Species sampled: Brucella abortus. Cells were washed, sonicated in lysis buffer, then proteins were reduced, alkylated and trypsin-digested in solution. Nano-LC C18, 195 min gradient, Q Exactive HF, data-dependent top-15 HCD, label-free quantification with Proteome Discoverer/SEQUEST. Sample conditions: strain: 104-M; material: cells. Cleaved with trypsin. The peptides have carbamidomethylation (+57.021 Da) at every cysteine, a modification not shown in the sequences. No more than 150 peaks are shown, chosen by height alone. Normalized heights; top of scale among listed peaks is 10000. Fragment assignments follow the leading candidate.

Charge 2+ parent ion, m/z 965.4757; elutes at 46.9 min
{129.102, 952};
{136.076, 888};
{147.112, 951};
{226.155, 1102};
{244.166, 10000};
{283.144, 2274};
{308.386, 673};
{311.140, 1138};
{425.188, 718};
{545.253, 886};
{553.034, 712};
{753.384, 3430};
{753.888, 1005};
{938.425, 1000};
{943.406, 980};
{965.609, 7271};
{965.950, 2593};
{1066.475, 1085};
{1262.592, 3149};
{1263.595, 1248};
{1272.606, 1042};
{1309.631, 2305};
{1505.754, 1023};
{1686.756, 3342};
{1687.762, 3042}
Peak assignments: 147.11 (y1), 244.17 (y2), 545.25 (y5), 1309.63 (y13), 1505.75 (y15), 753.38 (y15²⁺), 311.14 (b2), 425.19 (b3), 1272.61 (b12), 1686.76 (b16), 129.10 (y1-H2O), 226.16 (y2-H2O), 283.14 (a2), 136.08 (immonium Y), 753.89 (y15²⁺ isotope), 1687.76 (b16 isotope)
Best match: YFNPVGAHESGLIGEDPK (90%)
Formula: C87H128N22O28; Bonds covered: 7 of 17; Protein: UDP-glucose 4-epimerase (galE-1, F8WJQ7); Taxon: Brucella abortus; Neutral mass: 1928.937 Da